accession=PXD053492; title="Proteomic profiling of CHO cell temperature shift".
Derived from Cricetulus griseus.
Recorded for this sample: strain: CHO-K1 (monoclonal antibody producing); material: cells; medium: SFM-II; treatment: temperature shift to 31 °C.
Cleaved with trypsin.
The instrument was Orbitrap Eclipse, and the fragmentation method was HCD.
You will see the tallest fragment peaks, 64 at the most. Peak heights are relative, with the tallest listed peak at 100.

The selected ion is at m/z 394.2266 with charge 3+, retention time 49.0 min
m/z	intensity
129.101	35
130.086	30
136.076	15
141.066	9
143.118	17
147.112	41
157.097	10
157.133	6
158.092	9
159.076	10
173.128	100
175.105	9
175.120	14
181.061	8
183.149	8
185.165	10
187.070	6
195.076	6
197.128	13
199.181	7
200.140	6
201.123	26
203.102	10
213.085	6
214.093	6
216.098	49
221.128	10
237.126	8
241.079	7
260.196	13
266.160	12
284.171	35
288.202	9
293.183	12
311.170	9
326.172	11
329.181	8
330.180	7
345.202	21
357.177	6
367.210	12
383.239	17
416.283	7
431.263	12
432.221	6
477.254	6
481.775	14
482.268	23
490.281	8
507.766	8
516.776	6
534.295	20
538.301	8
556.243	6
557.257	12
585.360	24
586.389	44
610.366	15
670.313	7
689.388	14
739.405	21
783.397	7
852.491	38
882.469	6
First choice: ISQLENIVHK
Match confidence: secure, 99%
Mods: none | Chemical formula: C52H89N15O16 | Calculated monoisotopic mass: 1179.6612 Da | Intensity explained: 51% | Cleavages seen: 8 of 9 | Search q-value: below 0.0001
Assignments: a(2) = 173.128; int SQ = 216.098; y(1) = 147.112; y(7) = 852.491; y(1)-H2O = 129.101; y(2) = 284.171; y(1)-NH3 = 130.086; b(2) = 201.123; y(8)-NH3²⁺ = 482.268; y(6) = 739.405; y(9)²⁺ = 534.295; y(3) = 383.239; y(5) = 610.366; y(8)-H2O²⁺ = 481.775; y(2)-H2O = 266.160; b(3)-H2O = 311.170; b(3) = 329.181; int LEN = 357.177